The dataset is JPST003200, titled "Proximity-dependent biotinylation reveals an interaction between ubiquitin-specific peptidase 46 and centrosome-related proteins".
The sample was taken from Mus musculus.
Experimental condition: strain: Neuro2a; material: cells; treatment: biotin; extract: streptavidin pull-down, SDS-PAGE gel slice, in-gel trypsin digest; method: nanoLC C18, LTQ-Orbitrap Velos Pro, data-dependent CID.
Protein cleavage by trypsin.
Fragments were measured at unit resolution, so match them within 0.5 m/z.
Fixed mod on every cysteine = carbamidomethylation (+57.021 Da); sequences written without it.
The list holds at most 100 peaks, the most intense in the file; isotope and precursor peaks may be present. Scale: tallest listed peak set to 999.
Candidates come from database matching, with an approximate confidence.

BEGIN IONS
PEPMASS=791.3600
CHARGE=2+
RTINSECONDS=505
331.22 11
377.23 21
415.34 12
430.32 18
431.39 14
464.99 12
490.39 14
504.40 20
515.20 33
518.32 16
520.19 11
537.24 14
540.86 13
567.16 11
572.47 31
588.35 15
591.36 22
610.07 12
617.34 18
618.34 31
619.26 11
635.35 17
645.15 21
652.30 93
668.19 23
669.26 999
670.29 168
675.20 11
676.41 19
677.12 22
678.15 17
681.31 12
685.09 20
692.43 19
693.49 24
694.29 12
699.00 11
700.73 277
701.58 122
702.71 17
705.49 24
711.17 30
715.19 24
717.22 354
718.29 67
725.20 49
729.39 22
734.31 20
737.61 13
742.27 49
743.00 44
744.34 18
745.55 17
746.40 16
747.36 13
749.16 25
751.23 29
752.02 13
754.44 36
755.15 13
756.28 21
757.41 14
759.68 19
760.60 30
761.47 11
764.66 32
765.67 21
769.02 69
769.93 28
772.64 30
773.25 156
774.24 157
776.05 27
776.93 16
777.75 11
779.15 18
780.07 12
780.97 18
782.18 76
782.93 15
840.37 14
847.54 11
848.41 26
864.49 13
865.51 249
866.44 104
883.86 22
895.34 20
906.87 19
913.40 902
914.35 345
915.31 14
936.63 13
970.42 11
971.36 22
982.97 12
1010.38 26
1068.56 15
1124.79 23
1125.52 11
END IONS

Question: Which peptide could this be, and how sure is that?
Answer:
* MADHYVPVPGGPNNN, 99%

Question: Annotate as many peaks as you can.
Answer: 515.20 y5, 618.34 b5, 619.26 b5 13C, 652.30 y7-NH3, 669.26 y7, 670.29 y7 13C, 717.22 b6, 718.29 b6 13C, 751.23 y8-NH3, 848.41 y9-NH3, 865.51 y9, 866.44 y9 13C, 913.40 b8, 914.35 b8 13C, 1010.38 b9

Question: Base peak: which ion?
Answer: The m/z 669.26 peak is y7, meaning the last 7 residues (PGGPNNN), charge 1+.

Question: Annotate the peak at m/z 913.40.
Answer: That's b8 at m/z 913.40, in other words the first 8 residues (MADHYVPV), charge 1+.

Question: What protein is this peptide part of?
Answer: Acetyl-CoA carboxylase 1 (Acaca, Q5SWU9), residues 170 to 184.